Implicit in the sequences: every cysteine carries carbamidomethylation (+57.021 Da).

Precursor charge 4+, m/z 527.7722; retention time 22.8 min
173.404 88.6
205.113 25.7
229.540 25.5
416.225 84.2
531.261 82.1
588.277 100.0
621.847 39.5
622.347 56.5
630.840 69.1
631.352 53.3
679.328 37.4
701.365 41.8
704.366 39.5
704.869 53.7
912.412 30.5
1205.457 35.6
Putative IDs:
  SGHRPILVAGGGTGM[+15.9949]IGDPSGR | 60%
  something unlisted | 40%
Peak annotations: 416.225 is y(4) | 531.261 is y(5) | 588.277 is y(6) | 701.365 is y(7) | 630.840 is b(14)^2+ | 704.366 is b(15)^2+ | 621.847 is b(14)-H2O^2+ | 622.347 is b(14)-H2O^2+ 13C | 704.869 is b(15)^2+ 13C

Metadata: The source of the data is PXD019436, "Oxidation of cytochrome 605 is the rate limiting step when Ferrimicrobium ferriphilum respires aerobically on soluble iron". Taxon: Ferrimicrobium acidiphilum DSM 19497. Recorded for this sample: strain: DSM 19497; material: cells. Protease for the digest: trypsin. The spectra come from Orbitrap Fusion, and fragmentation was by HCD.